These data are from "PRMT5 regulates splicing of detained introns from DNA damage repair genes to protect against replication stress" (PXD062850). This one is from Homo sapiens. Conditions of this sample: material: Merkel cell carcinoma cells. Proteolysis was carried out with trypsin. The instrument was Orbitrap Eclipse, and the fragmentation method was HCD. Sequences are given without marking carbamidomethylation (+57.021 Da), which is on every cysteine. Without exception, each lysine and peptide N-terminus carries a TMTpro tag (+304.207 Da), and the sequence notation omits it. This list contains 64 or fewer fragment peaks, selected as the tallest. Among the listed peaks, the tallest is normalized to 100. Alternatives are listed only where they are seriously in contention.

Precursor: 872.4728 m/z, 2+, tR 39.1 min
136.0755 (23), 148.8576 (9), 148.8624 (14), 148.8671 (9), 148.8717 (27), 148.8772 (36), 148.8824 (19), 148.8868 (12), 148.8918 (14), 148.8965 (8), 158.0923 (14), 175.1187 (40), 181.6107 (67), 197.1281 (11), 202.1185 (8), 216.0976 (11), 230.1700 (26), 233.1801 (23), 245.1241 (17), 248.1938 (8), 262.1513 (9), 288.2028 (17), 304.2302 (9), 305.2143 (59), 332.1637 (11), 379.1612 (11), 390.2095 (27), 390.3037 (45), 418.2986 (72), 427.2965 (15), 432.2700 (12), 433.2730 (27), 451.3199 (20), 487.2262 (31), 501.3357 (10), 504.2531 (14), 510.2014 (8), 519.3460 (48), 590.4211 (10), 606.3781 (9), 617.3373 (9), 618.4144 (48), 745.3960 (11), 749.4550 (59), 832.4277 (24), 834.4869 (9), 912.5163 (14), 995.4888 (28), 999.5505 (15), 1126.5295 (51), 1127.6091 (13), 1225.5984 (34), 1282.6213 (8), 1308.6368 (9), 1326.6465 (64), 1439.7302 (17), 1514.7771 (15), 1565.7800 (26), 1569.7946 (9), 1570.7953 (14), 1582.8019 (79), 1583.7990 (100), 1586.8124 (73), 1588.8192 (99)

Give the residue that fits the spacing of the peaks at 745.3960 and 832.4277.
The observed gap, 87.0317, agrees with the residue mass of serine (S), 87.0320.

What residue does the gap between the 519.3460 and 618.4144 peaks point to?
The spacing comes out at 99.0684. That corresponds to valine (V), residue mass 99.0684.

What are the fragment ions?
418.2986 = b(1); 1326.6465 = y(12); 305.2143 = tag ion; 749.4550 = b(4); 1126.5295 = y(10); 618.4144 = b(3); 519.3460 = b(2); 390.3037 = a(1); 175.1187 = y(1); 1225.5984 = y(11); 487.2262 = y(5)-17; 995.4888 = y(9); 390.2095 = y(4); 832.4277 = y(8); 136.0755 = immonium Y; 245.1241 = y(2)-17; 999.5505 = b(6); 504.2531 = y(5); 158.0923 = y(1)-17; 912.5163 = b(5); 1127.6091 = b(7); 332.1637 = internal TVM; 216.0976 = internal SQ; 379.1612 = internal YSQ; 745.3960 = y(7); 501.3357 = b(2)-18; 590.4211 = a(3); 1308.6368 = y(12)-18; 617.3373 = y(6); 262.1513 = y(2); 510.2014 = internal MYSQ

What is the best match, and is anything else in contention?
LTVMYSQINGASR, confident, 99%

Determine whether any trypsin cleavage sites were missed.
None.

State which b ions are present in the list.
b1, b2, b3, b4, b5, b6 and b7.

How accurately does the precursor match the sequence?
A theoretical m/z of 872.4728 puts the error at 0.0 ppm.

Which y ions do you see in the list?
y1, y2, y4, y5, y6, y7, y8, y9, y10, y11 and y12.